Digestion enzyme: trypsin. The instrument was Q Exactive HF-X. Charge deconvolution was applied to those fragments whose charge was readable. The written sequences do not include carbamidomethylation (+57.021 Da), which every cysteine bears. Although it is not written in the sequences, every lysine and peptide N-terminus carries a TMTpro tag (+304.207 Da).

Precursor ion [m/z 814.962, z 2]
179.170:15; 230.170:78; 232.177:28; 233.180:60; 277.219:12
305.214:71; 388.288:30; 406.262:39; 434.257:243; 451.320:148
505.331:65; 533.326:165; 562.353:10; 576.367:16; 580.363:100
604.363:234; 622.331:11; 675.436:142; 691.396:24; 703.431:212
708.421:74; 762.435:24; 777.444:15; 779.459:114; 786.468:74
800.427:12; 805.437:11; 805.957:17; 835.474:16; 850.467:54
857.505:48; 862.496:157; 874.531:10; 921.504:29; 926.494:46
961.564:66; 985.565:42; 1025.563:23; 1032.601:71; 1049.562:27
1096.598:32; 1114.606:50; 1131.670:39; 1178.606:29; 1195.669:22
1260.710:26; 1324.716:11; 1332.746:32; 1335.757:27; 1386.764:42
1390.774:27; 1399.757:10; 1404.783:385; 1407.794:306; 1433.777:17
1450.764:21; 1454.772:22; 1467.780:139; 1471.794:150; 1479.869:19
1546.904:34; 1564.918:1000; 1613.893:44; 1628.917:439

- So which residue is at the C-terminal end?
  Lysine, i.e. K.

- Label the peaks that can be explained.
  prec 1628.917; b1 434.257; b3 604.363; b4 703.431; b2 533.326; y5-64 862.496; y1 451.320; a4 675.436; y4 779.459; y2 580.363; y3 708.421; b5-64 786.468; cleaved tag 305.214; y7-64 1032.601; y6-64 961.564; a2 505.331; b5 850.467; b8-64 1114.606; b6-64 857.505; y5 926.494; b7-64 985.565; a1 406.262; y8-64 1131.670; y7 1096.598; b6 921.504; b8 1178.606; b7 1049.562; y3-17 691.396; y4-17 762.435; y6 1025.563; y8 1195.669; prec-18^2 805.957; a3 576.367; y2-18 562.353

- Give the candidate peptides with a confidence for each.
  {"EVAVM[Oxidation]AQEK": "99%"}

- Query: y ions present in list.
  y1, y2, y3, y4, y5, y6, y7 and y8.

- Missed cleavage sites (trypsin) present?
  No, none.

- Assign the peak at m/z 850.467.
  The peak at m/z 850.467 belongs to b5, i.e. the first 5 residues (EVAVM), charge 1+.